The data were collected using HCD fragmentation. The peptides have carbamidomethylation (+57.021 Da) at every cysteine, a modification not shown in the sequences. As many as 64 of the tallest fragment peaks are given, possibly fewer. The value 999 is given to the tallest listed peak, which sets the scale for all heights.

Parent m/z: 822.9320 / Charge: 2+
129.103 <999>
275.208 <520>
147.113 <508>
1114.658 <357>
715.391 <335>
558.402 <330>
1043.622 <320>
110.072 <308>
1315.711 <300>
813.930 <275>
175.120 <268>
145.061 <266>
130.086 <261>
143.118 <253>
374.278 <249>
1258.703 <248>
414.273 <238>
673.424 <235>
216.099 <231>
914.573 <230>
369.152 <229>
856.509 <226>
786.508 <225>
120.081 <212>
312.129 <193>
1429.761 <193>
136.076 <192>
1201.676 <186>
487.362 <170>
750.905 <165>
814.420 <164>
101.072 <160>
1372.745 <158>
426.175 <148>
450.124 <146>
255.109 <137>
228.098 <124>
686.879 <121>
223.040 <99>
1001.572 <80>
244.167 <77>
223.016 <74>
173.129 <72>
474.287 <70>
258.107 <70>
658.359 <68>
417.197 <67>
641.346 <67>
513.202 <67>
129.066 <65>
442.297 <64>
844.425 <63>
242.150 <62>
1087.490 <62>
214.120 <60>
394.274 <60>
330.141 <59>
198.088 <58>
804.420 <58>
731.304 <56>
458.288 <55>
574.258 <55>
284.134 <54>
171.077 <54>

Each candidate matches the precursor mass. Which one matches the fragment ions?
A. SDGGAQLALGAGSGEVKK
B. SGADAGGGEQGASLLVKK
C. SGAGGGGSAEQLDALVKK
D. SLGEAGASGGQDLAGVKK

Candidate C. Ion matches (b and y): 3 for A, 9 for B, 23 for C and 3 for D.

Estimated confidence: 99%
Peak annotations: 101.07 -> imm. Q; 129.07 -> int(GA); 129.10 -> y1-18; 130.09 -> y1-17; 145.06 -> b2; 147.11 -> y1; 198.09 -> b3-18; 216.10 -> b3; 242.15 -> int(QL); 255.11 -> b4-18; 258.11 -> int(EQ); 275.21 -> y2; 312.13 -> b5-18; 330.14 -> b5; 369.15 -> b6-18; 374.28 -> y3; 426.18 -> b7-18; 487.36 -> y4; 513.20 -> b8-18; 558.40 -> y5; 658.36 -> y13^2; 673.42 -> y6; 686.88 -> y14^2; 715.39 -> y15^2; 731.30 -> b10; 750.91 -> y16^2; 786.51 -> y7; 813.93 -> prec-18^2; 814.42 -> prec-17^2; 914.57 -> y8; 1043.62 -> y9; 1114.66 -> y10; 1201.68 -> y11; 1258.70 -> y12; 1315.71 -> y13; 1372.75 -> y14; 1429.76 -> y15